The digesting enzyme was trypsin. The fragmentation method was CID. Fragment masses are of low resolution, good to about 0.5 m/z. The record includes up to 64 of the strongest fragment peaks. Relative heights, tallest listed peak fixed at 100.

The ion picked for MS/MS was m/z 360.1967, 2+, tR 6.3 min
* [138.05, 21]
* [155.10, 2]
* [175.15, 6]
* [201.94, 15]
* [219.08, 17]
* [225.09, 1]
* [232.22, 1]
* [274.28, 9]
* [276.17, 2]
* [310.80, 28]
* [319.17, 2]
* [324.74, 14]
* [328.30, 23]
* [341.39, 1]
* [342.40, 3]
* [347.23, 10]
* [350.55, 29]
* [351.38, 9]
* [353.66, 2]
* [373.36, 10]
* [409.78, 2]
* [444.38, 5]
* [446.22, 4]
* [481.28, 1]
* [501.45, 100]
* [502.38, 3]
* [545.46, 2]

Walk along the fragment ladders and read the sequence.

Precursor (2+) at m/z 360.1967: neutral mass 718.379 Da.

From the C-terminus, the y series, with water plus one proton (19.018) as its origin:
y1 175.15: +156.13 = R
y2 274.28: +99.13 = V
y3 373.36: +99.08 = V
y4 444.38: +71.02 = A
y5 501.45: +57.07 = G
End of the y ladder to MH+: 217.94 = possibly A + F, or A + M(+15.99), or C + D, or M + S

The b-ion series, read from the N-terminus, with a start of 1.007 (one proton):
b2 219.08: +218.07 = possibly A + F, or A + M(+15.99), or C + D, or M + S
b3 276.17: +57.09 = G
b4 347.23: +71.06 = A
b5 446.22: +98.99 = V
b6 545.46: +99.24 = V
Gap between the last b ion and the whole peptide (MH+, less water): 155.92 = R

These singly charged ions give only part of the sequence: (218.07 Da)GAVVR.

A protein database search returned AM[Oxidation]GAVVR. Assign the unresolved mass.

218.07: AM[Oxidation], 218.073 by calculation
Whole peptide: calculated 718.380 Da, measured 718.379.

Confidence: 99%
Peak labels: 175.15 = y1; 219.08 = b2; 274.28 = y2; 276.17 = b3; 324.74 = y6^2; 347.23 = b4; 373.36 = y3; 444.38 = y4; 446.22 = b5; 501.45 = y5; 502.38 = y5 iso1; 545.46 = b6